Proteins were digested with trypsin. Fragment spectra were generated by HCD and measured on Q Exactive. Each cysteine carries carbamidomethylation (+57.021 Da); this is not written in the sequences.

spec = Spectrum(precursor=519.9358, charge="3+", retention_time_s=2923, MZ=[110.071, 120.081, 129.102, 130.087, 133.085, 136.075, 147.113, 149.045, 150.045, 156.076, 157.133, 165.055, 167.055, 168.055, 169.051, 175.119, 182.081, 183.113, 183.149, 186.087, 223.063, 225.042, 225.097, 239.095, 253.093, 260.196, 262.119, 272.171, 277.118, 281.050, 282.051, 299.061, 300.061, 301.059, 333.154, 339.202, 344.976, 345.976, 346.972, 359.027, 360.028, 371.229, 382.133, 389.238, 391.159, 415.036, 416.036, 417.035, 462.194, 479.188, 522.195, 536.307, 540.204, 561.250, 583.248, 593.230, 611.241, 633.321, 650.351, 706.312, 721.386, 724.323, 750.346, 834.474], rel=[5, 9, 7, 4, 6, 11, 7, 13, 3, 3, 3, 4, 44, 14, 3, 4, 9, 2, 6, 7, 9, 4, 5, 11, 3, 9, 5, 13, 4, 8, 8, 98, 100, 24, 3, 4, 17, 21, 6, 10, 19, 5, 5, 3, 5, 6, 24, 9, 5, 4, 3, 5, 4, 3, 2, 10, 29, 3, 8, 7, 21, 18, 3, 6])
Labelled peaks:
| m/z | ion |
|---|---|
| 611.241 | b6 |
| 721.386 | y6 |
| 724.323 | b7 |
| 593.230 | b6-H2O |
| 120.081 | immonium F |
| 260.196 | y2 |
| 650.351 | y5 |
| 147.113 | y1 |
| 129.102 | y1-H2O |
| 706.312 | b7-H2O |
| 834.474 | y7 |
| 110.071 | immonium H |
| 391.159 | internal NFE |
| 225.097 | a2 |
| 371.229 | y3-H2O |
| 536.307 | y4 |
| 382.133 | b3 |
| 130.087 | y1-NH3 |
| 540.204 | b5 |
| 633.321 | y5-NH3 |
| 333.154 | internal ANF |
| 253.093 | b2 |
| 522.195 | b5-H2O |
| 389.238 | y3 |
| 583.248 | a6 |
Top hit: N[Deamidated]HETGALIANFELK
Chance of being right: 99%
Competing matches: nothing close
Formula: C69H108N18O23; Theoretical neutral mass: 1556.7835 Da; Mass error: +1.3 ppm; Bond coverage: 11 of 13; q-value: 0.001; Measured neutral mass: 1556.786 Da